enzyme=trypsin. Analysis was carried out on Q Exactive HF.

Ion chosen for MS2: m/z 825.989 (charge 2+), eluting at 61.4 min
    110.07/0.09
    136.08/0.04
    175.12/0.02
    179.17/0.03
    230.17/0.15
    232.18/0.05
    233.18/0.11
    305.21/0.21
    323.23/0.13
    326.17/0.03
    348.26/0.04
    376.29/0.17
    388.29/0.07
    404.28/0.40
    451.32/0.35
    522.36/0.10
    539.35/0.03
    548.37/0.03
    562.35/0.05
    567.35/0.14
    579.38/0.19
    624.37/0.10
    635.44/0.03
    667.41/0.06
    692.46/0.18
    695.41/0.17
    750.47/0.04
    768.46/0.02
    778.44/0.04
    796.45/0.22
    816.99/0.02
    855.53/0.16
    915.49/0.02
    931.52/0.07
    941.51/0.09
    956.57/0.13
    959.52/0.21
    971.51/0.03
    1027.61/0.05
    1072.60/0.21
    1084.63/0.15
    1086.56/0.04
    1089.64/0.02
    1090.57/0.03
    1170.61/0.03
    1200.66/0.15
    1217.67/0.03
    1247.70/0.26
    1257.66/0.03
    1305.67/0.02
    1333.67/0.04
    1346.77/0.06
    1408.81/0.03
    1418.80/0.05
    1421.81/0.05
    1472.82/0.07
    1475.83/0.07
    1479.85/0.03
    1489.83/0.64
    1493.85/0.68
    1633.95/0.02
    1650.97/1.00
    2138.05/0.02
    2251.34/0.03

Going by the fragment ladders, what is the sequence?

Precursor m/z 825.989, charge 2+, neutral mass 1649.963 Da.

Starting from water plus a proton (19.018), the y series reads from the C-terminus:
y1 451.32: +432.30 = K(+304.21)
y2 579.38: +128.06 = Q
y3 692.46: +113.08 = L/I
y4 855.53: +163.07 = Y
y5 956.57: +101.04 = T
y6 1027.61: +71.04 = A
y7 1084.63: +57.02 = G
y8 1247.70: +163.07 = Y
Going from the last y ion to the whole peptide (MH+): 403.27 = V with the terminal +304.21

b series, N-terminal end first, starting from the mass of a proton (1.007):
b1 404.28: +403.27 = V with the terminal +304.21
b2 567.35: +163.07 = Y
b3 624.37: +57.02 = G
b4 695.41: +71.04 = A
b5 796.45: +101.04 = T
b6 959.52: +163.07 = Y
b7 1072.60: +113.08 = L/I
b8 1200.66: +128.06 = Q
Spacing between the final b ion and MH+ minus water: 432.30 = K(+304.21)

We match the spectrum to [+304.2071]-VYGATYLQK[+304.2071], calculated mass 1649.964 Da. The masses do not tell L from I, so that choice is not read from the ladders.

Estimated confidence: 99%
Peak labels:
  451.32 y1
  579.38 y2
  692.46 y3
  855.53 y4
  956.57 y5
  1027.61 y6
  1084.63 y7
  1247.70 y8
  404.28 b1
  567.35 b2
  624.37 b3
  695.41 b4
  796.45 b5
  959.52 b6
  1072.60 b7
  1200.66 b8
  562.35 y2-NH3
  778.44 b5-H2O
  941.51 b6-H2O
  376.29 a1
  539.35 a2
  667.41 a4
  768.46 a5
  931.52 a6
  816.99 parent-H2O 2+
  1650.97 parent
  136.08 immonium Y
  305.21 cleaved tag